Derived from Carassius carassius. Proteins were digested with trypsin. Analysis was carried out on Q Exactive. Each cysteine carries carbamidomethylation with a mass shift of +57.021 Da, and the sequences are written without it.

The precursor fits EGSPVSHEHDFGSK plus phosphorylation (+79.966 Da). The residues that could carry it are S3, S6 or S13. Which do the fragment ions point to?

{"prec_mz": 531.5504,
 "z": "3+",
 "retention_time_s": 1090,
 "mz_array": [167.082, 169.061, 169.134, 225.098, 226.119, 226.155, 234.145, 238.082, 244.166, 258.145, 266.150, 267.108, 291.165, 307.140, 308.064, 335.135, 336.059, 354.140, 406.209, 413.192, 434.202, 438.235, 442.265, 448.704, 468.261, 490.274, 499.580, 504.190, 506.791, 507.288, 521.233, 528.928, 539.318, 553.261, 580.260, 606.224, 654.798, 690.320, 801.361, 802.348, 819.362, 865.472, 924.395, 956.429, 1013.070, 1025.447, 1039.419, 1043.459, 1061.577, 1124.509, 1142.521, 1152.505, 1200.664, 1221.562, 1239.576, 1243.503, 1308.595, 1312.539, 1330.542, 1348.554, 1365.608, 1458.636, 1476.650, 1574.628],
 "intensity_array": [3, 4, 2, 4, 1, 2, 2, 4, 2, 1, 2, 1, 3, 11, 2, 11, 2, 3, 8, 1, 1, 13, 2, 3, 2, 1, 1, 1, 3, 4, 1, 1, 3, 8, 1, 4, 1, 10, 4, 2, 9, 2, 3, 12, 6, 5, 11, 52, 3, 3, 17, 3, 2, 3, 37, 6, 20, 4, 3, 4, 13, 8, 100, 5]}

S3 is the site: EGS[Phospho]PVSHEHDFGSK. With the modification on S3 there is a fit to y9 at 1043.459, y10 at 1142.521 and y11 at 1239.576; with it on S6 there is not. The modification must be on S3, not on S13, to fit y9 at 1043.459, y10 at 1142.521 and y11 at 1239.576.

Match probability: 99%
Peak annotations: 1043.459 (y9); 1239.576 (y11); 1308.595 (y12-H3PO4); 1142.521 (y10); 438.235 (y4); 1365.608 (y13-H3PO4); 956.429 (y8); 690.320 (y6); 819.362 (y7); 553.261 (y5); 1025.447 (y9-H2O); 225.098 (int SH); 169.061 (b2-H2O); 1348.554 (b13-H3PO4); 1221.562 (y11-H2O); 1124.509 (y10-H2O); 291.165 (y3); 354.140 (int SHE); 336.059 (b3-H2O); 234.145 (y2); 654.798 (y12-H3PO4²⁺); 267.108 (int HE)